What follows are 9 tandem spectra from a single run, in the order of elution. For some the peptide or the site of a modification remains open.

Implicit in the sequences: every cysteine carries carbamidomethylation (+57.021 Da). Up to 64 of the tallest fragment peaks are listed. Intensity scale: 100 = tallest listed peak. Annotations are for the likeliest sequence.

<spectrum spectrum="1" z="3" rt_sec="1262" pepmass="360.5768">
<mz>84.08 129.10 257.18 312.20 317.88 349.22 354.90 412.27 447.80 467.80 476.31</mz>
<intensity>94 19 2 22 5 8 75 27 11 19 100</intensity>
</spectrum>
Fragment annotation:
476.31: y8^2+
317.88: y8^3+
129.10: y1-H2O
467.80: y8-NH3^2+
354.90: precursor-NH3^3+
84.08: imm. K-NH3
ID: KPVAKRPRK
Reliability: 0.60

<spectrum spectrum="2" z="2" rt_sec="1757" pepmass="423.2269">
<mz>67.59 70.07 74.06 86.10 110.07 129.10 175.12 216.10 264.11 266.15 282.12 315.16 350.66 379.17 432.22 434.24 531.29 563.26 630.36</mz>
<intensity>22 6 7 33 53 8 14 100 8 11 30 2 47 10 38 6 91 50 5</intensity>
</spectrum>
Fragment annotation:
175.12: y1 +R
434.24: y4 +AST
531.29: y5 +P
266.15: y5^2+
630.36: y6 +V
216.10: b2 +TN
315.16: b3 +V
74.06: a1
70.07: imm. P
ID: TNVPASTR
Reliability: 0.80

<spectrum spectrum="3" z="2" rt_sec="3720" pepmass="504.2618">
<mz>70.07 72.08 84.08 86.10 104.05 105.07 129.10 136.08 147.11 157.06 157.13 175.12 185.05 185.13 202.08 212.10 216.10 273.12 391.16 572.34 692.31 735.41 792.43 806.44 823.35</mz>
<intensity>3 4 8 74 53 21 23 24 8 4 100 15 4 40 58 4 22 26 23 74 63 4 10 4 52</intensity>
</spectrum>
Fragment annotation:
147.11: y1 +K
572.34: y5
735.41: y6 +Y
806.44: y7 +A
202.08: b2 +SN
273.12: b3 +A
129.10: y1-H2O
185.05: b2-NH3
70.07: imm. P
84.08: imm. K-NH3
86.10: imm. L/I
136.08: imm. Y
ID: SNAYPNITK
Reliability: 0.85

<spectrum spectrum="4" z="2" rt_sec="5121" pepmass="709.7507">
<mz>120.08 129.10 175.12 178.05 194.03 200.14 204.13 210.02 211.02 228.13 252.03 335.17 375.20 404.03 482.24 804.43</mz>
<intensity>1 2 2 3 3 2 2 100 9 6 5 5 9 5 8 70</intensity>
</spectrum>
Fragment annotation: no ion series assigned
ID: no confident match

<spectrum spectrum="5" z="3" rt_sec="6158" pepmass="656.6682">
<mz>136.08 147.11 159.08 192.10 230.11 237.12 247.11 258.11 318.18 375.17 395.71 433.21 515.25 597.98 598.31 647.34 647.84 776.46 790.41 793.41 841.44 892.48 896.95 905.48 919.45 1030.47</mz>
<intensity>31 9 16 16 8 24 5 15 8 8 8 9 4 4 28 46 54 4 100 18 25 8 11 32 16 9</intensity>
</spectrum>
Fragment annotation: no ion series assigned
ID: no peptide assigned

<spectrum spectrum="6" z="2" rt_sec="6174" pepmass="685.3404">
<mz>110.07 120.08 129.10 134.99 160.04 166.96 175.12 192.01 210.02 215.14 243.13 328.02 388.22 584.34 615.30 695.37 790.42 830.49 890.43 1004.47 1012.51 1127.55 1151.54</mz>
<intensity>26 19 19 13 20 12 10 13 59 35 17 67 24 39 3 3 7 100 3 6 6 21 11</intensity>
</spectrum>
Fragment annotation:
388.22: y4
584.34: y6 +PV
1012.51: y10
1127.55: y11 +D
243.13: b2 +LE
129.10: y1-H2O
695.37: y7-NH3
215.14: a2
ID: LEDGGWQPVGPSK
Reliability: 0.90

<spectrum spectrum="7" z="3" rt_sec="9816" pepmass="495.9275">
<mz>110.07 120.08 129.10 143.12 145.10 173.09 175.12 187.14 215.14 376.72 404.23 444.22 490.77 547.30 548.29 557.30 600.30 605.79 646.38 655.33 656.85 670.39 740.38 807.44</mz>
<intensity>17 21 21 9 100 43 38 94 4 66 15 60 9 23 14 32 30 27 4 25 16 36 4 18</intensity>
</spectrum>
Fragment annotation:
175.12: y1 +R
444.22: y4 +PGD
557.30: y5 +L
670.39: y6 +L
807.44: y7 +H
404.23: y7^2+
600.30: y10^2+ +MNF
656.85: y11^2+ +I
173.09: b2 +TA
145.10: a2
110.07: imm. H
120.08: imm. F
ID: TAIMNFHLLPGDR picked at isotope +1
Reliability: 0.90

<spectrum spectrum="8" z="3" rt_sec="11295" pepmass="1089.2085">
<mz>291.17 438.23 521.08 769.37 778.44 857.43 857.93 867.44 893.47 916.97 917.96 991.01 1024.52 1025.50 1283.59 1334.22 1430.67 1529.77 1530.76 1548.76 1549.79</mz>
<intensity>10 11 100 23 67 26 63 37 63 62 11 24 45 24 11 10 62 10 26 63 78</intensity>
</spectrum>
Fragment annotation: no ion series assigned
ID: none found

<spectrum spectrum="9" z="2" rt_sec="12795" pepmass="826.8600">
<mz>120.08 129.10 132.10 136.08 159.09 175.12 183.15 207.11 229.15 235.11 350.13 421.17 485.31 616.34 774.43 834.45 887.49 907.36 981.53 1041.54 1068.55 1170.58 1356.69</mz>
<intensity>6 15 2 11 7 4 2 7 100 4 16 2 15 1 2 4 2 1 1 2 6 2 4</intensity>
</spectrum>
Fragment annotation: no ion series assigned
ID: no reliable match
Some peaks fit a peptide that may have been co-isolated: AYDAYSFAFMPLAGK, 2+, precursor 826.39. Ions: b2 235.11, b3 350.13, b4 421.17, y5 485.31, y8 834.45, y9 981.53, y10 1068.55

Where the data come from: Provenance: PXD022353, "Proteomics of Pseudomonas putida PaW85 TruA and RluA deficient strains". Sampled organism(s): Pseudomonas putida KT2440. Recorded for this sample: strain: PaW85 (KT2440 isogenic); material: whole cells; genotype: wild type; medium: M9 glucose + casamino acids; time: mid-log phase. Digestion: trypsin. Acquisition instrument: LTQ Orbitrap XL.